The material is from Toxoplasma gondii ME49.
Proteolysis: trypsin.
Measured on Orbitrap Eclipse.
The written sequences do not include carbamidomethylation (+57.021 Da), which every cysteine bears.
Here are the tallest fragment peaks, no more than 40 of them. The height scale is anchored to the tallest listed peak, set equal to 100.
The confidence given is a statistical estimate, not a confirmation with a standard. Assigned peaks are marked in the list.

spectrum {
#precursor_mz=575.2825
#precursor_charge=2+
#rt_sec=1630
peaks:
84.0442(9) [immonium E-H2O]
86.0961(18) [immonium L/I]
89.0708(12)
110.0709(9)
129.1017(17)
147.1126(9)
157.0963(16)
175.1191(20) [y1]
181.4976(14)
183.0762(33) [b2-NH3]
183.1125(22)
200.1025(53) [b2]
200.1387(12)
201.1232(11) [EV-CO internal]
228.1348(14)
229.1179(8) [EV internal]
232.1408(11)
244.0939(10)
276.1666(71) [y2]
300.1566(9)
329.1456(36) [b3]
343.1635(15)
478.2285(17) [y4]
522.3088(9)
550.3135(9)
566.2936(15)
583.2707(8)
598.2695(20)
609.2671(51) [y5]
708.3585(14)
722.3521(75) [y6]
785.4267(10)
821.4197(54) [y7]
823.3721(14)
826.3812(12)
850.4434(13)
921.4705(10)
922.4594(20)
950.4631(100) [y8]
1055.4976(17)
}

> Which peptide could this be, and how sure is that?
1. AQEVLMSDTR (confident)

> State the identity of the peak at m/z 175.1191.
The identity of the m/z 175.1191 peak is y1: the last residue (R), charge 1+.

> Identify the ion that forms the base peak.
The ion observed at m/z 950.4631 is y8. It represents the last 8 residues (EVLMSDTR), charge 1+.

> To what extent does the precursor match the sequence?
With a calculated m/z of 575.2821, the error comes to +0.8 ppm.